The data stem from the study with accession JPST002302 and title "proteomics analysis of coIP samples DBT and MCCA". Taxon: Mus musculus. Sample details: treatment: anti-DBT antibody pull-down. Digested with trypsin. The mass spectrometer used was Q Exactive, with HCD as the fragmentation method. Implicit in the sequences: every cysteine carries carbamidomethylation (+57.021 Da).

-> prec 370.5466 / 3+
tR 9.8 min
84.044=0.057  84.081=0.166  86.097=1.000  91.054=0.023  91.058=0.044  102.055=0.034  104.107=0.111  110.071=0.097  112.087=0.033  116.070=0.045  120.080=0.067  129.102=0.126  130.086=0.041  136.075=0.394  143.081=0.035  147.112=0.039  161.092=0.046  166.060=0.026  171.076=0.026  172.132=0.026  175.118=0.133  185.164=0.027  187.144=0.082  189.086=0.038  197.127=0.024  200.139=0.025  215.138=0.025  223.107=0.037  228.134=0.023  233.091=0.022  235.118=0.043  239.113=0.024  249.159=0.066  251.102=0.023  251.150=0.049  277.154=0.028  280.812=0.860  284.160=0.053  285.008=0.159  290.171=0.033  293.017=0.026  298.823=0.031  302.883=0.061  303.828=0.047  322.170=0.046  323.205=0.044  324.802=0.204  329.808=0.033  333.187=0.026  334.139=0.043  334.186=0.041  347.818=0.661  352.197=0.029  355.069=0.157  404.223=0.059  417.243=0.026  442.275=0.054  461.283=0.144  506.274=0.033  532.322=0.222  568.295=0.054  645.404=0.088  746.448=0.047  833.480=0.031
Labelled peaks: 147.11 y1+ +K, 461.28 y4+ +GTR, 532.32 y5+ +A, 645.40 y6+ +L, 323.21 y6++, 746.45 y7+ +T, 833.48 y8+ +S, 417.24 y8++, 277.15 b2+ +IY, 129.10 y1-H2O+, 130.09 y1-NH3+, 249.16 a2+, 84.08 imm(K-NH3), 86.10 imm(L/I), 112.09 imm(R-NH3), 136.08 imm(Y)
Likeliest peptide: IYSTLAGTRK
How sure: secure
Alternatives: none found
Modified residues: none
Molecular formula: C49H84N14O15
Theoretical neutral mass: 1108.6241 Da
Precursor mass error: -5.5 ppm
Explained intensity: 39%
Cleavages seen: 6 of 9
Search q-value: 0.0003
Protein's organism: Mus musculus
Measured neutral mass: 1108.618 Da
Order taken from the database: I1-Y2, G7-R9